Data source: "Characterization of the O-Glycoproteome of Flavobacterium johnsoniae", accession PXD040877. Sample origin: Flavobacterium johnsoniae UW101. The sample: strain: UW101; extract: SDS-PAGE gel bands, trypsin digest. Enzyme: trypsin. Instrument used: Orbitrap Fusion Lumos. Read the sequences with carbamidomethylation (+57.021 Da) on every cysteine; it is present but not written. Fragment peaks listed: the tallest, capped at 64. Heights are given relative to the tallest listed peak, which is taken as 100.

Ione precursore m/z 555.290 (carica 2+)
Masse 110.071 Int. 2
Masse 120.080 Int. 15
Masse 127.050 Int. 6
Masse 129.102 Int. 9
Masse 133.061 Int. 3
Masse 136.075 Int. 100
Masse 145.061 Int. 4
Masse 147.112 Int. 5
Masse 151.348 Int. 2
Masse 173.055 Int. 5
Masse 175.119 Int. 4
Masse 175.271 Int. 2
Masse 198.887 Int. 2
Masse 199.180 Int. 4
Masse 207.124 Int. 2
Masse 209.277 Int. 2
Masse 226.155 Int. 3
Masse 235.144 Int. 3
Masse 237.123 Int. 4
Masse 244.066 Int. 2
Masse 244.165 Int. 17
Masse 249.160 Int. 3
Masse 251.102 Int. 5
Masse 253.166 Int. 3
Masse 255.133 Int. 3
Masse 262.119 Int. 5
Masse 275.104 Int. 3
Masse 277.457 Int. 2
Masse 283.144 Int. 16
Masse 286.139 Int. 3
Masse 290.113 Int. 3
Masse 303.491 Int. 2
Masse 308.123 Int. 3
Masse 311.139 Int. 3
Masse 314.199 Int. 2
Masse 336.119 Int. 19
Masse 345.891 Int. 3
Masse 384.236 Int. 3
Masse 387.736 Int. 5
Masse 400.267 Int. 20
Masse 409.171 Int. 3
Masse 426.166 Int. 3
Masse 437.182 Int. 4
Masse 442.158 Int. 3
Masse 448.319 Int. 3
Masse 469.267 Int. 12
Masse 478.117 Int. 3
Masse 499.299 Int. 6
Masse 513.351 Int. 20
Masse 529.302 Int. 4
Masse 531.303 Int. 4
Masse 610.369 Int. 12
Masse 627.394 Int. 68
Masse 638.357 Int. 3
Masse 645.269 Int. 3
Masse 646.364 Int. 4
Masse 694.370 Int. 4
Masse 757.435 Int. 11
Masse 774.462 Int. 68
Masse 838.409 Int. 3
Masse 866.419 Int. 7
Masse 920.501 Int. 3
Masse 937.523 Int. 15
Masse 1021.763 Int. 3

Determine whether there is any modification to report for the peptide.
No reportable modification.

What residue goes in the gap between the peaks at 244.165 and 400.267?
The gap equals 156.102 and corresponds to arginine (R), which has a residue mass of 156.101.

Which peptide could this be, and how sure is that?
#1 GDYFNIRPK (prob. 99%)

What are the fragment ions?
120.080 (immonium F); 129.102 (y1-H2O); 136.075 (immonium Y); 145.061 (a2); 147.112 (y1); 173.055 (b2); 226.155 (y2-H2O); 244.165 (y2); 262.119 (internal FN); 283.144 (internal YF-CO); 308.123 (a3); 311.139 (internal YF); 314.199 (y5 2+); 336.119 (b3); 384.236 (internal NIR); 387.736 (y6 2+); 400.267 (y3); 426.166 (internal DYF); 469.267 (y7 2+); 513.351 (y4); 531.303 (internal FNIR); 610.369 (y5-NH3); 627.394 (y5); 757.435 (y6-NH3); 774.462 (y6); 866.419 (b7); 920.501 (y7-NH3); 937.523 (y7)

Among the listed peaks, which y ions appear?
y1, y2, y3, y4, y5, y6 and y7.

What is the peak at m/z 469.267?
The ion y7 2+ gives the peak at m/z 469.267; it corresponds to the last 7 residues (YFNIRPK), charge 2+.